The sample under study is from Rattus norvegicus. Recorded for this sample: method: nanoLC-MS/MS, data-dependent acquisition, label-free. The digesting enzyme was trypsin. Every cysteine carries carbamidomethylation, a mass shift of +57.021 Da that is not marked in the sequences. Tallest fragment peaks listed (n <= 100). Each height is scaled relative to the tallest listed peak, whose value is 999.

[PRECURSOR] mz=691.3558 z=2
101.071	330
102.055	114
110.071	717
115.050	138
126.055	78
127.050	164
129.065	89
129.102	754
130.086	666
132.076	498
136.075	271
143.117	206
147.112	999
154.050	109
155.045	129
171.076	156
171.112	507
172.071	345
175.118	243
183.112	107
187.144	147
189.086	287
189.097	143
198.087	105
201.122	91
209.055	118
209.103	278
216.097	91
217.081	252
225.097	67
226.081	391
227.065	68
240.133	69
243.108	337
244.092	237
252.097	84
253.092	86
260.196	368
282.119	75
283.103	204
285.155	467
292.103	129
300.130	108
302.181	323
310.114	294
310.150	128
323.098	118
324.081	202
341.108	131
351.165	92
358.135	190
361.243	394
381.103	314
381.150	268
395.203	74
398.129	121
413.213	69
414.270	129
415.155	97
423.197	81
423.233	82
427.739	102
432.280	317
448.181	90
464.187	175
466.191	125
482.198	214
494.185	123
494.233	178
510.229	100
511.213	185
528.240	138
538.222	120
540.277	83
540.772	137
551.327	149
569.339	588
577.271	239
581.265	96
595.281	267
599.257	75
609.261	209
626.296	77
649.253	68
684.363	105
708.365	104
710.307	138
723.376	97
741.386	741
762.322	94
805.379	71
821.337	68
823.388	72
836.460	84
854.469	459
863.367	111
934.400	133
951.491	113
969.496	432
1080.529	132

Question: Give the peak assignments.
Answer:
101.071 imm(Q)
110.071 imm(H)
129.102 y1-H2O
130.086 y1-NH3
143.117 a2
147.112 y1
171.112 b2
172.071 int GN
209.103 int HA
216.097 int QD-CO
225.097 int DH-CO
243.108 int NQ
244.092 int QD
253.092 int DH
260.196 y2
285.155 b3
300.130 int GNQ
310.114 int GDH
310.150 int HAT
358.135 int NQD
361.243 y3
381.150 int GDHA
395.203 b4-H2O
413.213 b4
414.270 y4-H2O
415.155 int GNQD
423.197 int LGDH
423.233 int HATL
427.739 y8(2+)
432.280 y4
510.229 b5-H2O
511.213 b5-NH3
528.240 b5
540.277 y10-H2O(2+)
540.772 y10-NH3(2+)
551.327 y5-H2O
569.339 y5
626.296 y12-NH3(2+)
684.363 y6
723.376 y7-H2O
741.386 y7
836.460 y8-H2O
854.469 y8
951.491 y9-H2O
969.496 y9
1080.529 y10-NH3

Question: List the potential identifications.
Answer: LGNQDLGDHATLK, probability 99%